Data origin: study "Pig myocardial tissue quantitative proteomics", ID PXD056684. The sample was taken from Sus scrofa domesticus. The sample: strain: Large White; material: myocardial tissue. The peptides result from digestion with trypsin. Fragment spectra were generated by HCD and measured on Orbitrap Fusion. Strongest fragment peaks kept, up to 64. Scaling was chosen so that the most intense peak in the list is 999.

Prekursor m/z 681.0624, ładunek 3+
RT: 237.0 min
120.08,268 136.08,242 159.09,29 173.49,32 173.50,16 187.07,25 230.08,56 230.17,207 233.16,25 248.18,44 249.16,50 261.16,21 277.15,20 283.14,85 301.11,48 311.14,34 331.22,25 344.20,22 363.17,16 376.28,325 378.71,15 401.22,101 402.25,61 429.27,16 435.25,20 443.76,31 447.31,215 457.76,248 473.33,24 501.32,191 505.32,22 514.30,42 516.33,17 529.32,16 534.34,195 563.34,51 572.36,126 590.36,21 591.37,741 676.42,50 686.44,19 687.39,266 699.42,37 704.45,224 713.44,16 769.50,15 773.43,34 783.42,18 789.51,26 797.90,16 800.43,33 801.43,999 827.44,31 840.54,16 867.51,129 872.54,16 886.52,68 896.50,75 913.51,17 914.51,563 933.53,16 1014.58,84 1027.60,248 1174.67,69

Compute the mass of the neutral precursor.
2040.165 Da, which is the difference m/z − 1.00728 multiplied by 3.

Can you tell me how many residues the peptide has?
Its length is 15 residues.

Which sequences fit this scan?
* (tmt)-TAVADNLLFYLGSAK(tmt) (99%)

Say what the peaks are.
y1 = 376.28, y2 = 447.31, y3 = 534.34, y4 = 591.37, y5 = 704.45, y6 = 867.51, y7 = 1014.58, b1 = 331.22, b2 = 402.25, b3 = 501.32, b4 = 572.36, b5 = 687.39, b6 = 801.43, b7 = 914.51, b8 = 1027.60, b9 = 1174.67, y3-H2O = 516.33, y5-H2O = 686.44, b6-H2O = 783.42, b7-H2O = 896.50, a3 = 473.33, a6 = 773.43, a7 = 886.52, int(AD) = 187.07, int(DN) = 230.08, int(LF-CO) = 233.16, int(YL-CO) = 249.16, int(LF) = 261.16, int(YL) = 277.15, int(FY-CO) = 283.14, int(ADN) = 301.11, int(FY) = 311.14, imm(F) = 120.08, imm(Y) = 136.08, cleaved tag = 230.17

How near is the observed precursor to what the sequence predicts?
Error in ppm: -0.4 (calculated m/z 681.0627).